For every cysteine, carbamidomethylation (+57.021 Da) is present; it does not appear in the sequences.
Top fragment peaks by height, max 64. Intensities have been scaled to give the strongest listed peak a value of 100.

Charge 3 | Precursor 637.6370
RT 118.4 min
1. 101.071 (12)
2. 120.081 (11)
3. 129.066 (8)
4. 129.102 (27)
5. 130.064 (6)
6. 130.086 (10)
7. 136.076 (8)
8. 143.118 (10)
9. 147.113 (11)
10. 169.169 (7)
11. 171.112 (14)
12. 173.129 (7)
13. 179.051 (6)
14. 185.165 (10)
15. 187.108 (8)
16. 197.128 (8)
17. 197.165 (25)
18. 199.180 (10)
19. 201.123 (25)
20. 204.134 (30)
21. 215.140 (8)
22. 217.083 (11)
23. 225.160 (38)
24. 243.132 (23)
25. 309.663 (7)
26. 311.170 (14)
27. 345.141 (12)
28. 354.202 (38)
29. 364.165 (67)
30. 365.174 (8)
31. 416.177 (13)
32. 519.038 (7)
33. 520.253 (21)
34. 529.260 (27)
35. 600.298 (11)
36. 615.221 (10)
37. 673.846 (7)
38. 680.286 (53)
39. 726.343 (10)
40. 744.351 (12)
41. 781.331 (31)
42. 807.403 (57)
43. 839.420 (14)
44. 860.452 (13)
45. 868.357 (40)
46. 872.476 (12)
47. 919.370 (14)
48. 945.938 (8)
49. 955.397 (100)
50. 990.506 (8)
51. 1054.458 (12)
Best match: TDQALAGSLVSSTCGVCGK (0.99)
Mods: only the fixed ones
Formula: C76H131N23O30S2
Calculated monoisotopic mass: 1909.8874 Da
Backbone bonds with an ion: 15 of 18
From protein: MICAL-like protein 2 (MICALL2, Q8IY33)
Organism: Homo sapiens
Measured neutral mass: 1909.889 Da
Residues the ladder does not order: T1-D2, G7-S8, G15-V16
Peak annotations:
y1+	147.113
y2+	204.134
y3+	364.165
y5+	520.253
y6+	680.286
y7+	781.331
y8+	868.357
y9+	955.397
y10+	1054.458
b2+	217.083
b3+	345.141
b4+	416.177
b5+	529.260
b6+	600.298
b8+	744.351
y1-H2O+	129.102
y1-NH3+	130.086
y2-NH3+	187.108
b8-H2O+	726.343
b9-H2O+	839.420
internal AG	129.066
internal SL-CO	173.129
internal SL	201.123
Q immonium	101.071

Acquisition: Taxon: Homo sapiens. The sample: material: colorectal tissue, microdissected cells (FFPE); clinical group: cancer. Proteins were subjected to digestion with trypsin. Spectra were acquired by HCD fragmentation.